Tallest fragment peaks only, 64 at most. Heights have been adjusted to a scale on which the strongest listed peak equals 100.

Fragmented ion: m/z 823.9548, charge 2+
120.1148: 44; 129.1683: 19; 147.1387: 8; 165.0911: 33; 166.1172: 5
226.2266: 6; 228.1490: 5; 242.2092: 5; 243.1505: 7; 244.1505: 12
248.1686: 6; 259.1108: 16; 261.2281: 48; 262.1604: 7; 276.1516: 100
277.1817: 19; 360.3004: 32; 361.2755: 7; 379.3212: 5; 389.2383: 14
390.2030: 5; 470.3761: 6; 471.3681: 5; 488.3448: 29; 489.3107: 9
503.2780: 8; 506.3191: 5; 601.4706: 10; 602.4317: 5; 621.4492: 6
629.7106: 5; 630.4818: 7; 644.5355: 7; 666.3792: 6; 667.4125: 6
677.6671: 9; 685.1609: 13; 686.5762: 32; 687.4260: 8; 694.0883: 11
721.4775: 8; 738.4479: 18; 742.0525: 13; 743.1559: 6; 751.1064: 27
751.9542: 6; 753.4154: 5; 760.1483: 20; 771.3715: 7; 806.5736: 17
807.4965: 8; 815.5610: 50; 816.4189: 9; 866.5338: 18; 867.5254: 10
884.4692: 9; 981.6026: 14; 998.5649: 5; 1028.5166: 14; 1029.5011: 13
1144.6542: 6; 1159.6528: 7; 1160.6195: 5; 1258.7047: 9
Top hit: FQINYDKHIKVNK (90%)
Modified residues: none
Bonds covered: 4 of 12
Peaks accounted for:
120.1148: 44 <?>; 129.1683: 19 <?>; 147.1387: 8 <?>; 165.0911: 33 <?>; 166.1172: 5 <?>
226.2266: 6 <?>; 228.1490: 5 <?>; 242.2092: 5 <?>; 243.1505: 7 <?>; 244.1505: 12 <?>
248.1686: 6 <?>; 259.1108: 16 <b2-17>; 261.2281: 48 <?>; 262.1604: 7 <?>; 276.1516: 100 <?>
277.1817: 19 <?>; 360.3004: 32 <?>; 361.2755: 7 <?>; 379.3212: 5 <?>; 389.2383: 14 <?>
390.2030: 5 <?>; 470.3761: 6 <?>; 471.3681: 5 <?>; 488.3448: 29 <?>; 489.3107: 9 <?>
503.2780: 8 <?>; 506.3191: 5 <?>; 601.4706: 10 <?>; 602.4317: 5 <?>; 621.4492: 6 <?>
629.7106: 5 <?>; 630.4818: 7 <?>; 644.5355: 7 <?>; 666.3792: 6 <?>; 667.4125: 6 <?>
677.6671: 9 <?>; 685.1609: 13 <?>; 686.5762: 32 <?>; 687.4260: 8 <?>; 694.0883: 11 <?>
721.4775: 8 <?>; 738.4479: 18 <y6>; 742.0525: 13 <?>; 743.1559: 6 <?>; 751.1064: 27 <?>
751.9542: 6 <?>; 753.4154: 5 <?>; 760.1483: 20 <?>; 771.3715: 7 <?>; 806.5736: 17 <?>
807.4965: 8 <?>; 815.5610: 50 <?>; 816.4189: 9 <?>; 866.5338: 18 <?>; 867.5254: 10 <?>
884.4692: 9 <?>; 981.6026: 14 <y8>; 998.5649: 5 <?>; 1028.5166: 14 <?>; 1029.5011: 13 <?>
1144.6542: 6 <y9>; 1159.6528: 7 <?>; 1160.6195: 5 <?>; 1258.7047: 9 <y10>

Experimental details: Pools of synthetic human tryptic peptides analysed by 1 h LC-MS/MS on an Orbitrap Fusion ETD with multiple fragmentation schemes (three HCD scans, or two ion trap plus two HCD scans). The sample: run type: standard. Fragmentation technique: HCD. No biological sample was used; the peptides were synthesised.